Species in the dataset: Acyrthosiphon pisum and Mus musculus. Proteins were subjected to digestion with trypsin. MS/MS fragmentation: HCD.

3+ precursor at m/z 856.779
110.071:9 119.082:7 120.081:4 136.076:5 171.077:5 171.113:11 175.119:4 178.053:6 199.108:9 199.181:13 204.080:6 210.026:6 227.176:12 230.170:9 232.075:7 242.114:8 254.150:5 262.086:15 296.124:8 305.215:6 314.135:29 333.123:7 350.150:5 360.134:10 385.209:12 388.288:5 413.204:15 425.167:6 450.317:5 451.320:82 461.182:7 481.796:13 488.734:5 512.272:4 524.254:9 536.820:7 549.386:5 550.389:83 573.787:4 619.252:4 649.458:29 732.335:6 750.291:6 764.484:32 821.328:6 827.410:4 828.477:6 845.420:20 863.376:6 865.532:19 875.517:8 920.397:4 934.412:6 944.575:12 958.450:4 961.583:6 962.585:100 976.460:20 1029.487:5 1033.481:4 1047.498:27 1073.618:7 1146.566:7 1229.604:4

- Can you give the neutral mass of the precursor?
  The m/z less the proton mass (1.00728), all multiplied by 3, is 2567.315 Da.

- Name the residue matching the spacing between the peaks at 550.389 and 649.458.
  Gap: 99.069 | Match: valine (V) | Residue mass: 99.068

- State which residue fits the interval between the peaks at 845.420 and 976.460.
  They sit 131.040 apart, and that matches methionine (M) (residue mass 131.040).

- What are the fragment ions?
  451.32 = y1 | 550.39 = y2 | 649.46 = y3 | 764.48 = y4 | 865.53 = y5 | 962.59 = y6 | 481.80 = y6++ | 227.18 = b2 | 845.42 = b9 | 976.46 = b10 | 1047.50 = b11 | 1146.57 = b12 | 944.58 = y6-H2O | 1073.62 = y7-NH3 | 536.82 = y7-H2O++ | 827.41 = b9-H2O | 958.45 = b10-H2O | 1029.49 = b11-H2O | 1229.60 = b13-H2O | 199.18 = a2 | 171.11 = AV internal | 199.11 = PT internal | 204.08 = C(cam)A-CO internal | 232.08 = C(cam)A internal | 262.09 = C(cam)T internal | 296.12 = PTD-H2O internal | 314.14 = PTD internal | 333.12 = TC(cam)A internal | 360.13 = C(cam)AQ internal | 413.20 = PTDV internal | 461.18 = TC(cam)AQ internal | 512.27 = PTDVV internal | 305.22 = cleaved tag

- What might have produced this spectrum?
  ILAGC(cam)TTGAMAVTC(cam)AQPTDVVK(tmtpro), confident